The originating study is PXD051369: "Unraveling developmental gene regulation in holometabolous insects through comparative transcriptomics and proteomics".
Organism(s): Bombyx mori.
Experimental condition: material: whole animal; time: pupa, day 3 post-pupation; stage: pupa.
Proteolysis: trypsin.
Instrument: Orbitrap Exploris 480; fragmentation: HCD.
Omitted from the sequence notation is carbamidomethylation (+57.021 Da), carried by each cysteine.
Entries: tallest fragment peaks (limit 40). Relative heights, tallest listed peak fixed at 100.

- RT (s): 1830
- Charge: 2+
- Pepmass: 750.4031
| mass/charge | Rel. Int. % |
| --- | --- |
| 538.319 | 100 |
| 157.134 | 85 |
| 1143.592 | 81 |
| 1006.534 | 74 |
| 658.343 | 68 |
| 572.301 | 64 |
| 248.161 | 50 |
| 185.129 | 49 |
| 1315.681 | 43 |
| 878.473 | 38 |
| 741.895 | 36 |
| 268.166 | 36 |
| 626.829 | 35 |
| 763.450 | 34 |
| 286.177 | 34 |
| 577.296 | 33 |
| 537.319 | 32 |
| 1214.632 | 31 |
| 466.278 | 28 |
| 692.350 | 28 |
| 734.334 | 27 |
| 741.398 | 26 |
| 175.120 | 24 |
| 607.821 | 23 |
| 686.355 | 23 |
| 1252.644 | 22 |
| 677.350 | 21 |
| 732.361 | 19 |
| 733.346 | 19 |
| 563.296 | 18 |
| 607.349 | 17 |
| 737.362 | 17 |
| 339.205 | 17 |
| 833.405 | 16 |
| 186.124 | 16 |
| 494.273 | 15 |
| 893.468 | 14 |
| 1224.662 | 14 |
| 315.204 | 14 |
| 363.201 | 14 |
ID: AITAHQDRPYVTK, 99%
Modifications: none
Elemental formula: C66H106N20O20
Calculated monoisotopic mass: 1498.7892 Da
Precursor mass error: +1.6 ppm
Bonds covered: 10 of 12
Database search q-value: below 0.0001
Residues the ladder does not order: A1-I2, P9-Y10
Identified fragments: 157.134 (a2); 185.129 (b2); 248.161 (y2); 268.166 (b3-H2O); 286.177 (b3); 339.205 (b4-H2O); 466.278 (a5); 494.273 (b5); 563.296 (y9-H2O++); 572.301 (y9++); 577.296 (b10++); 607.349 (y5); 607.821 (y10++); 626.829 (b11++); 658.343 (y11++); 677.350 (b12++); 737.362 (b7); 741.398 (parent-H2O++); 741.895 (parent-NH3++); 763.450 (y6); 878.473 (y7); 893.468 (b8); 1006.534 (y8); 1143.592 (y9); 1214.632 (y10); 1252.644 (b11); 1315.681 (y11)